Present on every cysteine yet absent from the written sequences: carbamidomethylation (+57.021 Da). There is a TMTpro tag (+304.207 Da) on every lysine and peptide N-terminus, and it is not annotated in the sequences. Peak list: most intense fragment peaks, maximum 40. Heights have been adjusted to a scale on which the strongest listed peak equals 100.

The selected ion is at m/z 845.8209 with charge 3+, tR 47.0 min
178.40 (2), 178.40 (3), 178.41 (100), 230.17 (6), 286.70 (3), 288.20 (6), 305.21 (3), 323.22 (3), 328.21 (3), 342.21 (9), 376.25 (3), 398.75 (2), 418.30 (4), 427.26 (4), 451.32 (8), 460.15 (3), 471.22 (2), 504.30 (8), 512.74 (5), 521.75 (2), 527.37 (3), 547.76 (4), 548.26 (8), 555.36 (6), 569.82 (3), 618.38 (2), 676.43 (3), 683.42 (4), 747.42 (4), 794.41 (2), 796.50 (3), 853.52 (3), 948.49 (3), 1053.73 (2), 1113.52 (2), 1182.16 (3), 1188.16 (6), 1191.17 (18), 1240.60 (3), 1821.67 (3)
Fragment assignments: [(451.32, "y1"), (1053.73, "y4"), (527.37, "y4^2"), (376.25, "b1"), (618.38, "b3"), (747.42, "b4"), (948.49, "b6"), (1240.60, "b8"), (305.21, "whole tag")]
Candidates, best first:
* ALEESNYELEGKIK: 90%
Precursor error: -0.2 ppm | Matched intensity: 12% | Cleavages seen: 7 of 13 | From protein: Keratin, type I cytoskeletal 10 (KRT10, P13645) | Position in protein: 166-179 | Organism: Homo sapiens | Neutral mass: 2534.441 Da

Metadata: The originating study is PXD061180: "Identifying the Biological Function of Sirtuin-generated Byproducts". organism=Homo sapiens. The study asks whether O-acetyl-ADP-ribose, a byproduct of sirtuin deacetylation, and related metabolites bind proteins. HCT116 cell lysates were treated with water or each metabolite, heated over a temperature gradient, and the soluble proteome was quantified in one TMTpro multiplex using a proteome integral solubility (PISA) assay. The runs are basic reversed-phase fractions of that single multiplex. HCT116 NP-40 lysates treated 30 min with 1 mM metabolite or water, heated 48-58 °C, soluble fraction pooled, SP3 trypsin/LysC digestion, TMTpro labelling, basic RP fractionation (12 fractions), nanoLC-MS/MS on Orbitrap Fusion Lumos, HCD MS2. The sample: strain: HCT116; material: cell lysate; extract: soluble fraction after 48-58 °C heat gradient; multiplexed treatments: water control, O-acetyl-ADP-ribose, ADP-ribose, nicotinamide, NAD, AMP (1 mM each). For digestion, trypsin was used. Spectra from Orbitrap Fusion Lumos, fragmentation method HCD.